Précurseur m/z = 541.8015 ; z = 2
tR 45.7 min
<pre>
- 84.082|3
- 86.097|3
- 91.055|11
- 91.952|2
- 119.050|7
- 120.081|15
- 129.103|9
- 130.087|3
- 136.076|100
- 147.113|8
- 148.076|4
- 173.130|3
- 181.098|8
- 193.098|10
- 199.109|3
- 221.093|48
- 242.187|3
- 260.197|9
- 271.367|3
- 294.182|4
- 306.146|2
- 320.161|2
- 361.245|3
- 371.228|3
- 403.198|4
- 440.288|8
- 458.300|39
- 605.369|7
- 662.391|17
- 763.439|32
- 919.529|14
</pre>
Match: YGVTGFPTLK (almost certain)
Modifications: none
Intensity explained: 92%
Backbone bonds with an ion: 9 of 9
From protein: Protein disulfide-isomerase 1 (pdi1, Q86IA3)
Protein positions: 214-223
Species: Dictyostelium discoideum
Measured neutral mass: 1081.588 Da
Order not fixed by the main ion series: none
Fragment assignments: 147.113 (y1 +K), 260.197 (y2 +L), 361.245 (y3 +T), 458.300 (y4 +P), 605.369 (y5 +F), 662.391 (y6 +G), 763.439 (y7 +T), 919.529 (y9 +GV), 221.093 (b2 +YG), 320.161 (b3 +V), 129.103 (y1-H2O), 130.087 (y1-NH3), 242.187 (y2-H2O), 440.288 (y4-H2O), 294.182 (y5-H2O++), 403.198 (b4-H2O), 193.098 (a2), 181.098 (internal PT-H2O), 199.109 (internal PT), 306.146 (internal TGF), 84.082 (imm. K-NH3), 86.097 (imm. L/I), 120.081 (imm. F), 136.076 (imm. Y)

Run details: Species of origin: Dictyostelium discoideum. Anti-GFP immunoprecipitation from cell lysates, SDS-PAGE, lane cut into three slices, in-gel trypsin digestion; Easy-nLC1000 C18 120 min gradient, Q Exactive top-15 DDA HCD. The protein sample was treated with trypsin for digestion. MS2 spectra: HCD, acquired on Q Exactive.